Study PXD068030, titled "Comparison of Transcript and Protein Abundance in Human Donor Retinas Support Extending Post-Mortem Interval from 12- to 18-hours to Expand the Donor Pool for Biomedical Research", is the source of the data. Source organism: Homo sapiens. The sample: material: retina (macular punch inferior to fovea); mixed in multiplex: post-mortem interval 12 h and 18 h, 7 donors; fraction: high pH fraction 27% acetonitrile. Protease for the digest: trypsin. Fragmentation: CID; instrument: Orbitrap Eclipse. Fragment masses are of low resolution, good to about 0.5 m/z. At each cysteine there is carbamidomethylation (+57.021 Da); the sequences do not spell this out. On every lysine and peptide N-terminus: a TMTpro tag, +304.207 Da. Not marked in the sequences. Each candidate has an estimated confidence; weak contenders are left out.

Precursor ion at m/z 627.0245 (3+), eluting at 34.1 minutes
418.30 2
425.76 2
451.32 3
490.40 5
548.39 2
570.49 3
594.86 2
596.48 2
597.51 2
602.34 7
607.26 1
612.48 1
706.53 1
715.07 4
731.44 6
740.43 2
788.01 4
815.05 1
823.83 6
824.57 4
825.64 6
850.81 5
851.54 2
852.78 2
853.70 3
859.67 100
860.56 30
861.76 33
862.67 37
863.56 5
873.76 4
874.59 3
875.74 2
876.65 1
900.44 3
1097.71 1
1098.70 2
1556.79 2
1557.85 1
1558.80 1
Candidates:
- LKECCEK: 90%
Mods: only the fixed ones | Chemical formula: C62[13C]21H142N14[15N]6O23S2 | Mass error: -0.4 ppm | Explained intensity: 12% | Bonds covered: 5 of 6 | Order taken from the database: C5-E6
Marked peaks: y6++ = 731.44 | b2 = 850.81 | b3++ = 490.40 | b6++ = 715.07 | y1 = 451.32 | y4 = 900.44 | b4++ = 570.49 | b2++ = 425.76 | b1 = 418.30 | y3 = 740.43